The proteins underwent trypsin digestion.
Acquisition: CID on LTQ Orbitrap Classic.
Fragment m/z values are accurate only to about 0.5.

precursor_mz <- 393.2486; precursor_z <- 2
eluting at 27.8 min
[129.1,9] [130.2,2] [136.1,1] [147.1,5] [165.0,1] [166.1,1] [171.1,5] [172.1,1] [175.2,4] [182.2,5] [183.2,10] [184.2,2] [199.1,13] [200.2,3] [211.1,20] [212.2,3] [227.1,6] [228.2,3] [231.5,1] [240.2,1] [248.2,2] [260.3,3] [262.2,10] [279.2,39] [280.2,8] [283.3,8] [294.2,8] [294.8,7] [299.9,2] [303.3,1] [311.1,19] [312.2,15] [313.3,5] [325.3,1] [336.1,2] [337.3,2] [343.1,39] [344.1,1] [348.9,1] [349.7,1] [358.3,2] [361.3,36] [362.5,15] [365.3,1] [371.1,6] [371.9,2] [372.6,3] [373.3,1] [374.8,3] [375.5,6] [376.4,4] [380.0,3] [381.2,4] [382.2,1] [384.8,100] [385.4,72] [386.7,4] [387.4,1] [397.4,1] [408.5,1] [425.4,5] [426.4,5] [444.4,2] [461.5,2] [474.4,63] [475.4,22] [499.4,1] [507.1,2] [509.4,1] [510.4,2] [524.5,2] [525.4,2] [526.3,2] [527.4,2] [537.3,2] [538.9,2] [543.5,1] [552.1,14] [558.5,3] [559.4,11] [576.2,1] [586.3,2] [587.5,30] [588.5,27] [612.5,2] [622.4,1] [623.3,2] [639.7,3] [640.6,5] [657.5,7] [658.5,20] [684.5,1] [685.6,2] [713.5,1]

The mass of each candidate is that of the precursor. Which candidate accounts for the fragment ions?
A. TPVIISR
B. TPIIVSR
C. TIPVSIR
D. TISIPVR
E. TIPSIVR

B; TPIIVSR.

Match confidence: very high, 98%
Ion assignments: 171.1 = a2 | 175.2 = y1 | 199.1 = b2 | 262.2 = y2 | 294.2 = b3-H2O | 312.2 = b3 | 343.1 = y6(2+) | 361.3 = y3 | 425.4 = b4 | 474.4 = y4 | 475.4 = y4+i | 587.5 = y5